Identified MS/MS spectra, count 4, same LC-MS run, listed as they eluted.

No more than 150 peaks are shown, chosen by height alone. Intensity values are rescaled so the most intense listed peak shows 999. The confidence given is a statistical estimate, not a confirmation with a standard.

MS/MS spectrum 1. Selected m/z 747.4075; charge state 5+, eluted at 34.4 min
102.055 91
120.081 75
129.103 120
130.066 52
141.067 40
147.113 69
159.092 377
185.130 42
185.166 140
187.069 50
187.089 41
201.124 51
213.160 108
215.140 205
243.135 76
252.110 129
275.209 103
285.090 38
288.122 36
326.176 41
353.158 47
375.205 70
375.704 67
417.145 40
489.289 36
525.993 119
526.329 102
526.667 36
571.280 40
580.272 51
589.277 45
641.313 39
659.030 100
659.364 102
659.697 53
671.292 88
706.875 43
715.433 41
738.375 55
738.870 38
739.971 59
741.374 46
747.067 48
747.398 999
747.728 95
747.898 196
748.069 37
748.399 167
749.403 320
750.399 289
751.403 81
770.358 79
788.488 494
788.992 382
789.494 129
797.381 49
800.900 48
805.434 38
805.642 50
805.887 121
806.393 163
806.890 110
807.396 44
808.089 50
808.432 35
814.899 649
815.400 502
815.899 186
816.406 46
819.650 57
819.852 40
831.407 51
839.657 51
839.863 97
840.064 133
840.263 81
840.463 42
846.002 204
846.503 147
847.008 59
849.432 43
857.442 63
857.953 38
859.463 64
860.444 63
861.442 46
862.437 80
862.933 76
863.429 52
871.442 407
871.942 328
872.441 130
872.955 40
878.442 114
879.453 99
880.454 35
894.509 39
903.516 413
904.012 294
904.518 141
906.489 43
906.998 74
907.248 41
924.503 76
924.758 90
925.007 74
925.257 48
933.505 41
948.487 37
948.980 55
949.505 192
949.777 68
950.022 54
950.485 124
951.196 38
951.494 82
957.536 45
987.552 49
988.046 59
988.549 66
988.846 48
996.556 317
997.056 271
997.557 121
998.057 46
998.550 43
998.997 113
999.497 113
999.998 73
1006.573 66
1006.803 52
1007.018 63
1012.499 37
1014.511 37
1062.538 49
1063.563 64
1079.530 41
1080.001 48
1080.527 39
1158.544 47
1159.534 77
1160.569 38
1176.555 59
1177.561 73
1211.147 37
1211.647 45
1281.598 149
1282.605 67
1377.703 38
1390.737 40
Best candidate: NHTFGNVLERPFSEIWDDPNIELLHKLKDKK (90%)
PTMs: none
Formula: C170H262N46O49
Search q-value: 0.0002
Stretches of unproven order: N1-H2, F4-N6, L8-E9, R10-E14, P19-D29
Fragment annotation: p⁵⁺ (747.398) | b14²⁺ (814.899) | b14²⁺ M+1 (815.400) | y13²⁺ (788.488) | y15²⁺ (903.516) | b15²⁺ (871.442) | y13²⁺ M+1 (788.992) | Imm-W (159.092) | b15²⁺ M+1 (871.942) | y16²⁺ (996.556) | y15²⁺ M+1 (904.012) | y16²⁺ M+1 (997.056) | int. LE-CO (215.140) | y14²⁺ (846.002) | b14²⁺ M+2 (815.899) | b14-NH3²⁺ (806.393) | y14²⁺ M+1 (846.503) | y15²⁺ M+2 (904.518) | int. VL-CO (185.166) | b15²⁺ M+2 (872.441) | y13²⁺ M+2 (789.494) | b2 (252.110) | y16²⁺ M+2 (997.557) | b14-H2O²⁺ (805.887) | y1-H2O (129.103) | y13³⁺ (525.993) | b14-NH3²⁺ M+1 (806.890) | int. VL (213.160) | y2 (275.209) | y13³⁺ M+1 (526.329) | Imm-E (102.055) | b6 (671.292) | b15-H2O²⁺ (862.437) | b7 (770.358) | b15-H2O²⁺ M+1 (862.933) | int. LE (243.135) | Imm-F (120.081) | y1 (147.113) | y16-H2O²⁺ M+2 (988.549) | b20-NH3²⁺ (1176.555) | y16-H2O²⁺ M+1 (988.046) | y14²⁺ M+2 (847.008) | b15-H2O²⁺ M+2 (863.429) | y16-H2O²⁺ (987.552) | b3 (353.158) | b14²⁺ M+3 (816.406) | y16²⁺ M+3 (998.057) | b13-H2O²⁺ (741.374) | b14-NH3²⁺ M+2 (807.396) | int. WDD (417.145) | y15-H2O²⁺ (894.509) | b9 (1012.499) | y13³⁺ M+2 (526.667)

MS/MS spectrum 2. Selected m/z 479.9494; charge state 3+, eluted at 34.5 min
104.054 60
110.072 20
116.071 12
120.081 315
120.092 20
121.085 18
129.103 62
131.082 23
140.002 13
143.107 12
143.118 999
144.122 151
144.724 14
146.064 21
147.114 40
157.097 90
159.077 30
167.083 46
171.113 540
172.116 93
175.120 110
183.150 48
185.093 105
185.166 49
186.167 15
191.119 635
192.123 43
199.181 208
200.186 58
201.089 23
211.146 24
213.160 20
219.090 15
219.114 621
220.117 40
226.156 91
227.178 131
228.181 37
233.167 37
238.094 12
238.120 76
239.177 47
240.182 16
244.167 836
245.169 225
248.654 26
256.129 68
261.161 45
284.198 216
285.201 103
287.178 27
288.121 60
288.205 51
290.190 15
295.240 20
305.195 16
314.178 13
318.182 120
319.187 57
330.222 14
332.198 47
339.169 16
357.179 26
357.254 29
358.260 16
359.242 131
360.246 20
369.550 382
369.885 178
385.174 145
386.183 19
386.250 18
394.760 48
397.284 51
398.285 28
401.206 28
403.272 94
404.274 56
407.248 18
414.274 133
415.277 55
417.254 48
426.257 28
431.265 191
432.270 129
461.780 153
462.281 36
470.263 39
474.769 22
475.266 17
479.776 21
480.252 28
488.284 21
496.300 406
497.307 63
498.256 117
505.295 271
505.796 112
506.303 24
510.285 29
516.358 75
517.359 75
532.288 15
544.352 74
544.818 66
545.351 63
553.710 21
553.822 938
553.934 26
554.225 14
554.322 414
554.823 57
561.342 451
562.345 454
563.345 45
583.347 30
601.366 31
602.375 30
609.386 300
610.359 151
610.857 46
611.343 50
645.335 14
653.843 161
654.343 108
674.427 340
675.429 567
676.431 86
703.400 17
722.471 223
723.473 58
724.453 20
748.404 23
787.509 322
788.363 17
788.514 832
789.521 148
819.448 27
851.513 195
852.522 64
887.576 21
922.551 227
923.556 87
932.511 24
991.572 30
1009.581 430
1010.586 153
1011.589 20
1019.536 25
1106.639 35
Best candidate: AFLPSAELLHAIR (99%)
PTMs: none
Formula: C67H108N18O17
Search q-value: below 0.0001
Stretches of unproven order: A1-F2
Fragment annotation: y10²⁺ (553.822) | a2 (191.119) | b2 (219.114) | y9 (1009.581) | y10²⁺ M+1 (554.322) | y4 (496.300) | y10³⁺ (369.550) | Imm-F (120.081) | y5 (609.386) | y9²⁺ (505.295) | y8 (922.551) | y6 (722.471) | y7 (851.513) | y10³⁺ M+1 (369.885) | y8²⁺ (461.780) | y9 M+1 (1010.586) | y11²⁺ (610.359) | int. PSAE (385.174) | y3 (359.242) | int. PSAEL (498.256) | y9²⁺ M+1 (505.796) | y1 (175.120) | y8 M+1 (923.556) | int. PSA-H2O (238.120) | int. PSA (256.129) | y10-H2O²⁺ (544.818) | y7 M+1 (852.522) | y4 M+1 (497.307) | int. SAE (288.121) | y6 M+1 (723.473) | y10²⁺ M+2 (554.823) | y2 (288.205) | int. PSAELL (611.343) | y7-H2O²⁺ (417.254) | b3 (332.198) | y11²⁺ M+1 (610.857) | a2 M+1 (192.123) | b2 M+1 (220.117) | y8²⁺ M+1 (462.281) | y10 (1106.639) | y11-H2O²⁺ (601.366) | y9-H2O (991.572) | y7²⁺ (426.257) | int. SAEL (401.206) | y4²⁺ (248.654) | y9 M+2 (1011.589) | y3 M+1 (360.246) | Imm-H (110.072) | Imm-F M+1 (121.085) | y11³⁺ (407.248) | y5²⁺ (305.195)
Likely also present: AVILFGIPK [z=2] - y1 (147.114) | b2 (171.113) | y2 (244.167) | b3 (284.198) | y3 (357.254) | b4 (397.284) | y4 (414.274) | b5 (544.352) | y5 (561.342) | y6 (674.427) | y7 (787.509)

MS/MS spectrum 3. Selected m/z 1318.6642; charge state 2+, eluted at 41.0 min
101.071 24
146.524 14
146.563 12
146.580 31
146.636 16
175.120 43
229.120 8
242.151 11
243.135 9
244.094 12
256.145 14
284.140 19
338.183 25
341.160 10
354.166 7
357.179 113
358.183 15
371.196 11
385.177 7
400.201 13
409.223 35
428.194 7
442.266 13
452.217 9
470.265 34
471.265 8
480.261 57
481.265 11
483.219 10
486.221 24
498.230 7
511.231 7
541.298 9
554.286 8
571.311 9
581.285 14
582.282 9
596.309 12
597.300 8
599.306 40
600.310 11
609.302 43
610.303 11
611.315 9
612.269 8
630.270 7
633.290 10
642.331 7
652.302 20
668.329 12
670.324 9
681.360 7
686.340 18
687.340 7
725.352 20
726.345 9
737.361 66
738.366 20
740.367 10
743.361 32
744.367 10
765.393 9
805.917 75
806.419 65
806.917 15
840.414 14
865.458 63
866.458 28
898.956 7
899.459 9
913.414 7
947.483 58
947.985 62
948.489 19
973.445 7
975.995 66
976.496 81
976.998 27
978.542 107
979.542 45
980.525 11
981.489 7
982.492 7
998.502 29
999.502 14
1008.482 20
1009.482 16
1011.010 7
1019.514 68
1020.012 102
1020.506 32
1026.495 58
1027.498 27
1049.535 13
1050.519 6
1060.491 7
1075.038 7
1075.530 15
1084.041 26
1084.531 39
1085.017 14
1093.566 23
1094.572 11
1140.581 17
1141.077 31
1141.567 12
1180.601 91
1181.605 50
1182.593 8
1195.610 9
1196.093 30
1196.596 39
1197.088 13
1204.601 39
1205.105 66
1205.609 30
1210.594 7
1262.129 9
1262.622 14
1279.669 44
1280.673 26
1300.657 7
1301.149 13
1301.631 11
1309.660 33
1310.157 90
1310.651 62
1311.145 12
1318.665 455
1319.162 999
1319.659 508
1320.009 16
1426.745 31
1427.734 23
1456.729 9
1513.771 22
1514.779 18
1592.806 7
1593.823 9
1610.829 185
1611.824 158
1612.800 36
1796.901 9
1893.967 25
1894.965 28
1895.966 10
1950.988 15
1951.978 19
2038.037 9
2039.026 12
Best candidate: LDQLESGPWPSFVSDIKQEAAYR (99%)
PTMs: none
Formula: C119H178N30O38
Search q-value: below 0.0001
Stretches of unproven order: none
Fragment annotation: p²⁺ M+1 (1319.162) | p²⁺ M+2 (1319.659) | p²⁺ (1318.665) | y14 (1610.829) | y14 M+1 (1611.824) | b3 (357.179) | y8 (978.542) | y18²⁺ M+1 (1020.012) | y10 (1180.601) | p-NH3²⁺ (1310.157) | y17²⁺ M+1 (976.496) | y14²⁺ (805.917) | y18²⁺ (1019.514) | y6 (737.361) | y21²⁺ M+1 (1205.105) | y17²⁺ (975.995) | y14²⁺ M+1 (806.419) | y7 (865.458) | p-NH3²⁺ M+1 (1310.651) | y16²⁺ M+1 (947.985) | y16²⁺ (947.483) | b9 (1026.495) | y4 (480.261) | y10 M+1 (1181.605) | y8 M+1 (979.542) | y11 (1279.669) | y5 (609.302) | y1 (175.120) | b5 (599.306) | y21-NH3²⁺ M+1 (1196.596) | y21²⁺ (1204.601) | y3 (409.223) | b4 (470.265) | p-H2O²⁺ (1309.660) | y18²⁺ M+2 (1020.506) | b7 (743.361) | b21-H2O²⁺ (1141.077) | y12 (1426.745) | y21²⁺ M+2 (1205.609) | y21-NH3²⁺ (1196.093) | a9 (998.502) | y16 M+1 (1894.965) | y7 M+1 (866.458) | b9 M+1 (1027.498) | y17²⁺ M+2 (976.998) | y11 M+1 (1280.673) | y19²⁺ (1084.041) | y2 (338.183) | y16 (1893.967) | int. DQLE (486.221) | Imm-Q (101.071) | y9 (1093.566) | y13 (1513.771) | y6 M+1 (738.366) | b9-H2O (1008.482) | b7-H2O (725.352) | int. PW (284.140) | y16²⁺ M+2 (948.489) | y17 M+1 (1951.978) | b6 (686.340) | y13 M+1 (1514.779) | y20²⁺ (1140.581) | b9-H2O M+1 (1009.482) | y14²⁺ M+2 (806.917) | b3 M+1 (358.183) | y17 (1950.988) | y19-NH3²⁺ (1075.530) | int. PW-CO (256.145) | y22²⁺ M+1 (1262.622) | b8 (840.414) | a9 M+1 (999.502) | a4 (442.266) | y21-NH3²⁺ M+2 (1197.088) | int. DQ (244.094) | p-NH3²⁺ M+2 (1311.145) | b6-H2O (668.329) | y4 M+1 (481.265) | y9 M+1 (1094.572) | int. QL (242.151) | y5 M+1 (610.303) | b5 M+1 (600.310) | int. QLE (371.196) | int. PSFVSD (633.290) | b7 M+1 (744.367) | y16 M+2 (1895.966) | int. GPW (341.160) | y14-H2O M+1 (1593.823) | a5 (571.311) | int. LE (243.135) | y15 (1796.901) | y22²⁺ (1262.129) | y15²⁺ M+1 (899.459) | y21-H2O²⁺ (1195.610) | b13 (1456.729) | b2 (229.120) | b4 M+1 (471.265) | y14-H2O (1592.806) | int. SGPW (428.194) | y15²⁺ (898.956) | b6 M+1 (687.340) | y19-H2O²⁺ (1075.038)

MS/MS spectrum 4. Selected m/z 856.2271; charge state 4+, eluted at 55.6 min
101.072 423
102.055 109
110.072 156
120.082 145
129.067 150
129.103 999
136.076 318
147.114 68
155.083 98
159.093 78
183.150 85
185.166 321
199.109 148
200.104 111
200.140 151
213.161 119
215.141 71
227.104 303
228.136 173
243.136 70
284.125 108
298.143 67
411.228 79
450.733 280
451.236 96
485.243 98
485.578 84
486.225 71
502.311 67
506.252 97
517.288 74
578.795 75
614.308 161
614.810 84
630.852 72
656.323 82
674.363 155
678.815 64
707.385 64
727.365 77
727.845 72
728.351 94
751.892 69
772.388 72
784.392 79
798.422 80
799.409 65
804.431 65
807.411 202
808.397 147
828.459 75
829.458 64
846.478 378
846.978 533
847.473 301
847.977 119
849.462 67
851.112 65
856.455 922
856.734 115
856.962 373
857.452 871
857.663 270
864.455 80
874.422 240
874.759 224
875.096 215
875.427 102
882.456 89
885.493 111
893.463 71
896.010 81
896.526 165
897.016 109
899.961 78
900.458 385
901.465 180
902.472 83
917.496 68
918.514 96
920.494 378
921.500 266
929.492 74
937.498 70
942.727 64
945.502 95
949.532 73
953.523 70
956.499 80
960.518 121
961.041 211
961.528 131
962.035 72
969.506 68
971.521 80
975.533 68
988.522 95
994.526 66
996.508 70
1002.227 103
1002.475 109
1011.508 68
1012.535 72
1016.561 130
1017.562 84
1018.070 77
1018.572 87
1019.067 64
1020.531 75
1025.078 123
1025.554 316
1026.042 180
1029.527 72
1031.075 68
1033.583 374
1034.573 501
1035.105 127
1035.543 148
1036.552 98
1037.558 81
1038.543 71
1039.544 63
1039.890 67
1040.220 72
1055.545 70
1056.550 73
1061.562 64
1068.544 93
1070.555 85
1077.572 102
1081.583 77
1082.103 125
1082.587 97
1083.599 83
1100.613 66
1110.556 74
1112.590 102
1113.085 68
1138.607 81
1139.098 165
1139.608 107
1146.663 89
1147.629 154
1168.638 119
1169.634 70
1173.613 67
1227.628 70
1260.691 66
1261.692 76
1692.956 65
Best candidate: NIVEHDVILINLEEVPIEAIIKEFNDFKK (90%)
PTMs: none
Formula: C158H253N37O47
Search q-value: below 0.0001
Stretches of unproven order: N1-I2, V3-V7, L12-E13, P16-E18, A19-I20, K22-E23, F24-K28
Fragment annotation: y1-H2O (129.103) | y14²⁺ M+1 (846.978) | b8 (920.494) | y14²⁺ (846.478) | b9 (1033.583) | y14²⁺ M+2 (847.473) | b8 M+1 (921.500) | b7 (807.411) | b2 (228.136) | y19²⁺ M+1 (1139.098) | Imm-H (110.072) | a2 (200.140) | b18²⁺ (1035.543) | Imm-F (120.082) | b9-NH3 (1016.561) | y16²⁺ (960.518) | y9 (1168.638) | y14²⁺ M+3 (847.977) | Imm-E (102.055) | y19²⁺ M+2 (1139.608) | b10 (1146.663) | b9-NH3 M+2 (1018.572) | b9-NH3 M+1 (1017.562) | y19²⁺ (1138.607) | y15²⁺ (896.010) | y6 (798.422) | int. PIEA (411.228) | y18²⁺ (1081.583) | b11 M+1 (1261.692) | b9²⁺ (517.288) | y8 M+1 (1056.550) | b11²⁺ (630.852) | y8-NH3 (1038.543) | y8 (1055.545) | y9 M+1 (1169.634) | y1 (147.114) | b11 (1260.691) | y8-NH3 M+1 (1039.544)

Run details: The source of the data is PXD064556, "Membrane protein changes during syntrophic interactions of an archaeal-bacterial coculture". Species listed for the study: Nitratidesulfovibrio vulgaris str. Hildenborough and Methanococcus maripaludis S2. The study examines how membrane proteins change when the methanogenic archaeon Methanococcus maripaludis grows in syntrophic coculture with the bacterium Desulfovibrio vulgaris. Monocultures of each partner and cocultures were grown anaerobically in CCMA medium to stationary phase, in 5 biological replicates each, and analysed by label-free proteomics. Sample details: material: whole cells; medium: CCMA medium, anaerobic, 37 °C; time: stationary phase. Enzymatic digestion was performed using trypsin. The peptide ions were fragmented by HCD; the mass spectrometer was Orbitrap Exploris 480.